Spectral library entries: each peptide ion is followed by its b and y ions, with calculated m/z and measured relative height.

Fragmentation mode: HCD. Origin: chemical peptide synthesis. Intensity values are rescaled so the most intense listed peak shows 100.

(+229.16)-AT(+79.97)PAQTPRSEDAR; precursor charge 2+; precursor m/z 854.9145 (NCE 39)
m/z=175.119 | rel=12 | label=y1
m/z=246.156 | rel=100 | label=y2
m/z=301.207 | rel=16 | label=b1
m/z=361.183 | rel=6 | label=y3
m/z=482.221 | rel=7 | label=b2
m/z=490.226 | rel=1 | label=y4
m/z=577.258 | rel=3 | label=y5
m/z=614.307 | rel=19 | label=y11^2+
m/z=650.311 | rel=2 | label=b4
m/z=830.411 | rel=3 | label=y7
m/z=931.459 | rel=1 | label=y8
m/z=1227.608 | rel=9 | label=y11
m/z=1348.646 | rel=2 | label=b10

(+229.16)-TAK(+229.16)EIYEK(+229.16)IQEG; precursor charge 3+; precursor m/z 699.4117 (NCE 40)
m/z=331.218 | rel=32 | label=b1
m/z=333.140 | rel=5 | label=y3
m/z=380.260 | rel=16 | label=b3^2+
m/z=402.255 | rel=20 | label=b2
m/z=444.781 | rel=100 | label=b4^2+
m/z=501.323 | rel=43 | label=b5^2+
m/z=582.855 | rel=29 | label=b6^2+
m/z=647.376 | rel=52 | label=b7^2+
m/z=759.513 | rel=5 | label=b3
m/z=803.482 | rel=37 | label=y5
m/z=826.005 | rel=7 | label=b8^2+
m/z=883.509 | rel=9 | label=y11^2+
m/z=888.555 | rel=20 | label=b4
m/z=932.525 | rel=21 | label=y6
m/z=1001.640 | rel=13 | label=b5
m/z=1095.588 | rel=20 | label=y7
m/z=1164.703 | rel=8 | label=b6
m/z=1208.672 | rel=8 | label=y8
m/z=1293.745 | rel=11 | label=b7
m/z=1337.715 | rel=11 | label=y9

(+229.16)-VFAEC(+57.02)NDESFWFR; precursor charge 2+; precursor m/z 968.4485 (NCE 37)
m/z=175.119 | rel=51 | label=y1
m/z=322.187 | rel=14 | label=y2
m/z=329.239 | rel=100 | label=b1
m/z=476.307 | rel=56 | label=b2
m/z=508.267 | rel=15 | label=y3
m/z=547.344 | rel=38 | label=b3
m/z=655.335 | rel=10 | label=y4
m/z=676.387 | rel=41 | label=b4
m/z=742.367 | rel=40 | label=y5
m/z=836.417 | rel=13 | label=b5
m/z=871.410 | rel=73 | label=y6
m/z=950.460 | rel=9 | label=b6
m/z=986.437 | rel=8 | label=y7
m/z=1065.487 | rel=31 | label=b7
m/z=1100.480 | rel=9 | label=y8
m/z=1194.530 | rel=13 | label=b8
m/z=1260.510 | rel=20 | label=y9
m/z=1281.562 | rel=16 | label=b9
m/z=1389.553 | rel=12 | label=y10
m/z=1428.630 | rel=8 | label=b10
m/z=1460.590 | rel=20 | label=y11
m/z=1607.658 | rel=30 | label=y12
m/z=1614.710 | rel=1 | label=b11

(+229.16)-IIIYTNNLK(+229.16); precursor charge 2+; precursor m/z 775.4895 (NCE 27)
m/z=343.254 | rel=100 | label=b1
m/z=376.276 | rel=41 | label=y1
m/z=456.338 | rel=75 | label=b2
m/z=489.360 | rel=11 | label=y2
m/z=491.282 | rel=1 | label=y6^2+
m/z=569.422 | rel=48 | label=b3
m/z=603.403 | rel=9 | label=y3
m/z=717.446 | rel=12 | label=y4
m/z=732.486 | rel=16 | label=b4
m/z=818.493 | rel=17 | label=y5
m/z=833.533 | rel=6 | label=b5
m/z=947.576 | rel=2 | label=b6
m/z=981.557 | rel=21 | label=y6
m/z=1061.619 | rel=3 | label=b7
m/z=1094.641 | rel=15 | label=y7
m/z=1174.703 | rel=3 | label=b8
m/z=1207.725 | rel=13 | label=y8

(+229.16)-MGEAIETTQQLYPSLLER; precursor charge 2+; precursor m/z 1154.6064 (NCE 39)
m/z=175.119 | rel=57 | label=y1
m/z=361.211 | rel=39 | label=b1
m/z=418.232 | rel=22 | label=b2
m/z=530.330 | rel=10 | label=y4
m/z=547.275 | rel=100 | label=b3
m/z=618.312 | rel=91 | label=b4
m/z=714.414 | rel=74 | label=y6
m/z=731.396 | rel=48 | label=b5
m/z=845.954 | rel=9 | label=y14^2+
m/z=860.439 | rel=65 | label=b6
m/z=877.478 | rel=30 | label=y7
m/z=961.486 | rel=25 | label=b7
m/z=990.562 | rel=15 | label=y8
m/z=1062.534 | rel=17 | label=b8
m/z=1190.592 | rel=16 | label=b9
m/z=1246.679 | rel=13 | label=y10
m/z=1318.651 | rel=28 | label=b10
m/z=1347.727 | rel=14 | label=y11
m/z=1431.735 | rel=19 | label=b11
m/z=1448.774 | rel=28 | label=y12
m/z=1577.817 | rel=30 | label=y13
m/z=1690.901 | rel=12 | label=y14

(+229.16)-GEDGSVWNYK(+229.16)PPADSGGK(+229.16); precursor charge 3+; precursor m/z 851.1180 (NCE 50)
m/z=287.192 | rel=24 | label=b1
m/z=376.276 | rel=25 | label=y1
m/z=416.234 | rel=30 | label=b2
m/z=490.319 | rel=16 | label=y3
m/z=531.261 | rel=100 | label=b3
m/z=577.351 | rel=45 | label=y4
m/z=588.283 | rel=37 | label=b4
m/z=675.315 | rel=98 | label=b5
m/z=692.378 | rel=19 | label=y5
m/z=763.415 | rel=11 | label=y6
m/z=774.383 | rel=37 | label=b6
m/z=860.468 | rel=24 | label=y7
m/z=957.520 | rel=14 | label=y8
m/z=960.462 | rel=10 | label=b7
m/z=1074.505 | rel=17 | label=b8

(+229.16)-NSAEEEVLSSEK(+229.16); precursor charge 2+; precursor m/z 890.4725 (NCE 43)
m/z=344.213 | rel=70 | label=b1
m/z=376.276 | rel=76 | label=y1
m/z=431.245 | rel=57 | label=b2
m/z=502.282 | rel=45 | label=b3
m/z=505.318 | rel=25 | label=y2
m/z=592.350 | rel=31 | label=y3
m/z=631.325 | rel=58 | label=b4
m/z=679.382 | rel=47 | label=y4
m/z=760.367 | rel=69 | label=b5
m/z=792.466 | rel=45 | label=y5
m/z=889.410 | rel=100 | label=b6
m/z=891.535 | rel=18 | label=y6
m/z=988.478 | rel=32 | label=b7
m/z=1020.577 | rel=9 | label=y7
m/z=1101.562 | rel=14 | label=b8

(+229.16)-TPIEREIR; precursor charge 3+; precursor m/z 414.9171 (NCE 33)
m/z=175.119 | rel=43 | label=y1
m/z=287.177 | rel=39 | label=y4^2+
m/z=288.203 | rel=76 | label=y2
m/z=331.218 | rel=100 | label=b1
m/z=351.698 | rel=5 | label=y5^2+
m/z=413.753 | rel=33 | label=b5^2+
m/z=417.246 | rel=23 | label=y3
m/z=428.271 | rel=3 | label=b2
m/z=456.767 | rel=36 | label=y7^2+
m/z=478.274 | rel=71 | label=b6^2+
m/z=534.816 | rel=22 | label=b7^2+
m/z=541.355 | rel=34 | label=b3
m/z=573.347 | rel=3 | label=y4
m/z=670.397 | rel=16 | label=b4
m/z=912.526 | rel=2 | label=y7

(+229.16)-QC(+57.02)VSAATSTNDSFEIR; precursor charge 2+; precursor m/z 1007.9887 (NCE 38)
m/z=175.119 | rel=72 | label=y1
m/z=288.203 | rel=79 | label=y2
m/z=358.229 | rel=71 | label=b1
m/z=417.246 | rel=7 | label=y3
m/z=518.259 | rel=70 | label=b2
m/z=564.314 | rel=7 | label=y4
m/z=617.328 | rel=32 | label=b3
m/z=651.346 | rel=100 | label=y5
m/z=704.360 | rel=44 | label=b4
m/z=749.363 | rel=4 | label=y14^2+
m/z=766.373 | rel=8 | label=y6
m/z=775.397 | rel=39 | label=b5
m/z=846.434 | rel=36 | label=b6
m/z=880.416 | rel=5 | label=y7
m/z=947.482 | rel=17 | label=b7
m/z=981.464 | rel=5 | label=y8
m/z=1034.514 | rel=5 | label=b8
m/z=1068.496 | rel=6 | label=y9
m/z=1169.543 | rel=6 | label=y10
m/z=1240.580 | rel=8 | label=y11
m/z=1249.604 | rel=2 | label=b10
m/z=1311.618 | rel=6 | label=y12
m/z=1364.631 | rel=4 | label=b11
m/z=1398.650 | rel=12 | label=y13
m/z=1497.718 | rel=3 | label=y14
m/z=1657.749 | rel=5 | label=y15
m/z=1840.859 | rel=2 | label=b15

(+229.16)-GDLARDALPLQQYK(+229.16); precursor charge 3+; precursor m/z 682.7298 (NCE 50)
m/z=287.192 | rel=9 | label=b1
m/z=371.724 | rel=8 | label=b5^2+
m/z=376.276 | rel=52 | label=y1
m/z=402.219 | rel=100 | label=b2
m/z=429.238 | rel=51 | label=b6^2+
m/z=464.756 | rel=10 | label=b7^2+
m/z=515.303 | rel=58 | label=b3
m/z=521.298 | rel=9 | label=b8^2+
m/z=539.339 | rel=28 | label=y2
m/z=569.825 | rel=10 | label=b9^2+
m/z=586.340 | rel=42 | label=b4
m/z=626.367 | rel=7 | label=b10^2+
m/z=667.398 | rel=10 | label=y3
m/z=690.396 | rel=3 | label=b11^2+
m/z=742.441 | rel=6 | label=b5
m/z=795.456 | rel=6 | label=y4
m/z=857.468 | rel=20 | label=b6
m/z=908.540 | rel=3 | label=y5
m/z=928.505 | rel=9 | label=b7
m/z=1005.593 | rel=4 | label=y6
m/z=1041.589 | rel=4 | label=b8

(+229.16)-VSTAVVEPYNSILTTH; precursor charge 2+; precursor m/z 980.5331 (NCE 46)
m/z=156.077 | rel=100 | label=y1
m/z=257.124 | rel=21 | label=y2
m/z=329.239 | rel=33 | label=b1
m/z=358.172 | rel=6 | label=y3
m/z=416.271 | rel=22 | label=b2
m/z=471.256 | rel=2 | label=y4
m/z=517.318 | rel=37 | label=b3
m/z=588.355 | rel=89 | label=b4
m/z=687.424 | rel=74 | label=b5
m/z=786.492 | rel=27 | label=b6
m/z=915.535 | rel=22 | label=b7

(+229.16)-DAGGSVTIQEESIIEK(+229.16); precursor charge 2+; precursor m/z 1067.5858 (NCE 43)
m/z=345.197 | rel=94 | label=b1
m/z=376.276 | rel=80 | label=y1
m/z=416.234 | rel=33 | label=b2
m/z=473.256 | rel=31 | label=b3
m/z=505.318 | rel=50 | label=y2
m/z=530.277 | rel=42 | label=b4
m/z=617.309 | rel=100 | label=b5
m/z=618.402 | rel=35 | label=y3
m/z=716.378 | rel=56 | label=b6
m/z=731.486 | rel=9 | label=y4
m/z=817.425 | rel=67 | label=b7
m/z=818.518 | rel=8 | label=y5
m/z=930.509 | rel=18 | label=b8
m/z=947.561 | rel=10 | label=y6
m/z=1058.568 | rel=15 | label=b9
m/z=1076.604 | rel=5 | label=y7
m/z=1187.611 | rel=11 | label=b10
m/z=1204.662 | rel=4 | label=y8
m/z=1316.653 | rel=5 | label=b11
m/z=1403.685 | rel=2 | label=b12